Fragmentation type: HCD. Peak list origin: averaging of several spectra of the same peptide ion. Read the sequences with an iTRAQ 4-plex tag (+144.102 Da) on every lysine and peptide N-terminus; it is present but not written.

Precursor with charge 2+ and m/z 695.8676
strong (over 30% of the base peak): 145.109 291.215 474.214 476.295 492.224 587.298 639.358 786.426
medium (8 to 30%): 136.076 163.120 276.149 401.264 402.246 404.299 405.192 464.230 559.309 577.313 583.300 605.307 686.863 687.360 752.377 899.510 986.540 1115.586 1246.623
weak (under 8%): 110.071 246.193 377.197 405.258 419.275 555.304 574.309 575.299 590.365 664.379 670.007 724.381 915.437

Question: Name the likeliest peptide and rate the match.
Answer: MESIFYGQK
Match confidence: secure, 99%

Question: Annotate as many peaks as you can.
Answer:
136.076  imm Y
145.109  tag ion
276.149  b1
291.215  y1
377.197  a2
401.264  y2-H2O
402.246  y2-NH3
405.192  b2
419.275  y2
464.230  a3
474.214  b3-H2O
476.295  y3
492.224  b3
577.313  a4
587.298  b4-H2O
605.307  b4
639.358  y4
686.863  precursor-H2O(2+)
687.360  precursor-NH3(2+)
724.381  a5
752.377  b5
786.426  y5
899.510  y6
915.437  b6
986.540  y7
1115.586  y8